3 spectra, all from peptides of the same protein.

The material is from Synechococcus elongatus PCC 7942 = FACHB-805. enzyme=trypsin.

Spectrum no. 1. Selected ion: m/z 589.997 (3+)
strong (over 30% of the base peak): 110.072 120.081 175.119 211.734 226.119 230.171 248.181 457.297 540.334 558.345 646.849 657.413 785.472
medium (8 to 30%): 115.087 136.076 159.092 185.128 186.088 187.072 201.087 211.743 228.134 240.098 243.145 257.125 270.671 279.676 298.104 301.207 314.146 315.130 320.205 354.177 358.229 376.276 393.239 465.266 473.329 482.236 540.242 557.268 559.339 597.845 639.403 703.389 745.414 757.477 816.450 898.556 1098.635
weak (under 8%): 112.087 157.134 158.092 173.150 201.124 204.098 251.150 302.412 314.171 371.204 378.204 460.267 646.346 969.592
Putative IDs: {"(+229.16)-QVTVQLAEIPQQQG": "high, 99%"}
Peak labels: b3 at 558.345, b5 at 785.472, intact tag at 230.171, b4 at 657.413, b3-H2O at 540.334, b2 at 457.297, int. PQQ at 354.177, b1 at 358.229, y2-H2O at 186.088, y2-NH3 at 187.072, y5 at 557.268, y3-NH3 at 315.130, y3-H2O at 314.146, y5-NH3 at 540.242, b6 at 898.556, b4-H2O at 639.403, b8 at 1098.635, int. PQQQ at 482.236, a5 at 757.477, y2 at 204.098, b7 at 969.592, int. LAE at 314.171

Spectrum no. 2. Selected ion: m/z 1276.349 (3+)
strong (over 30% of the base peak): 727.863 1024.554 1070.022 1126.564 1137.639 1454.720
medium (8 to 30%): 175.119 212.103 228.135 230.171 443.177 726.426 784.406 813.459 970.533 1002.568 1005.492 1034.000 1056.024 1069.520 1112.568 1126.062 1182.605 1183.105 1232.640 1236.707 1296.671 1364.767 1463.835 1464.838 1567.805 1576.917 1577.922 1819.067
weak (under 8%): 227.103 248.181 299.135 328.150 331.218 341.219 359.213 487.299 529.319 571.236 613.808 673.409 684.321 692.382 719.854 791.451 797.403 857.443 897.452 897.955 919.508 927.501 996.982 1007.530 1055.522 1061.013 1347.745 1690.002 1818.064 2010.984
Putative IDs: {"(+229.16)-ENNRNPNASIDLPETDGALIVQVLPNSPAAAAGIR": "high, 99%"}
Peak labels: y11 at 1024.554, b11++ at 727.863, b19++ isotope at 1126.564, y12 at 1137.639, b18++ isotope at 1070.022, b11 at 1454.720, y15 isotope at 1464.838, y15 at 1463.835, b18++ at 1069.520, y14 at 1364.767, b16++ at 1005.492, y13 at 1236.707, b19++ at 1126.062, b20++ isotope at 1183.105, y8 at 726.426, y16 isotope at 1577.922, b12++ at 784.406, y1 at 175.119, b12 at 1567.805, int. VQ at 228.135, b17++ at 1034.000, intact tag at 230.171, y19 isotope at 1819.067, y9 at 813.459, y16 at 1576.917, b20++ at 1182.605, int. PETD at 443.177, int. NP at 212.103, b1 at 359.213, b5 at 857.443, b14++ isotope at 897.955, y11-NH3 at 1007.530, y14-NH3 at 1347.745, int. PNS at 299.135, y10 at 927.501, y19 at 1818.064, b9++ at 613.808, int. PETDGA at 571.236, int. PE at 227.103, int. IVQ at 341.219, b14++ at 897.452, y17 at 1690.002, y5 at 487.299, a1 at 331.218, b16-NH3++ at 996.982, b18-NH3++ at 1061.013, int. PET at 328.150

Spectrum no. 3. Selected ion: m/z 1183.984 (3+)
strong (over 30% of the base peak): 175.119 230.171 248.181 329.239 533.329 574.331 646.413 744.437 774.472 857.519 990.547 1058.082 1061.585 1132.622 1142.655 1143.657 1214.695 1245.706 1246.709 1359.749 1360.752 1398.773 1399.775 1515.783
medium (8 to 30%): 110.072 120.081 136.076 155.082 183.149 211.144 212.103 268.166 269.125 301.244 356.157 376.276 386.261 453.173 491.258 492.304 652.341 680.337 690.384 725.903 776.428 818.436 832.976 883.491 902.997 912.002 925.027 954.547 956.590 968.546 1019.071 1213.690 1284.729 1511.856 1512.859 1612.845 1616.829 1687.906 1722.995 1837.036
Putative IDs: {"(+229.16)-VGFIQTDAAINPGNSGGPLLNAAGEVIGINTAIR": "high, 99%"}
Peak labels: intact tag at 230.171, b9 at 1132.622, b11 isotope at 1360.752, y1 at 175.119, y14 isotope at 1399.775, b11 at 1359.749, y7 at 744.437, b7 at 990.547, b10 isotope at 1246.709, b1 at 329.239, b8 at 1061.585, b10 at 1245.706, y14 at 1398.773, y11 isotope at 1143.657, b4 at 646.413, y11 at 1142.655, b3 at 533.329, y5 at 574.331, y12 isotope at 1214.695, y8 at 857.519, b5 at 774.472, int. PL-CO at 183.149, y12 at 1213.690, y13 at 1284.729, y15 isotope at 1512.859, int. NPG at 269.125, a1 at 301.244, y9 at 956.590, int. PL at 211.144, int. NP at 212.103, int. PG at 155.082, y15 at 1511.856, int. PGNS at 356.157, F immonium at 120.081, b2 at 386.261, int. GPL at 268.166

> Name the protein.
PDZ/DHR/GLGF (Synpcc7942_1101, Q31P88).

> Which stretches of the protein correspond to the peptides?
VGFIQTDAAINPGNSGGPLLNAAGEVIGINTAIR (214-247), ENNRNPNASIDLPETDGALIVQVLPNSPAAAAGIR (294-328), QVTVQLAEIPQQQG (372-385).

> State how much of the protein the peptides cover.
83 of 385 residues, which is 22%.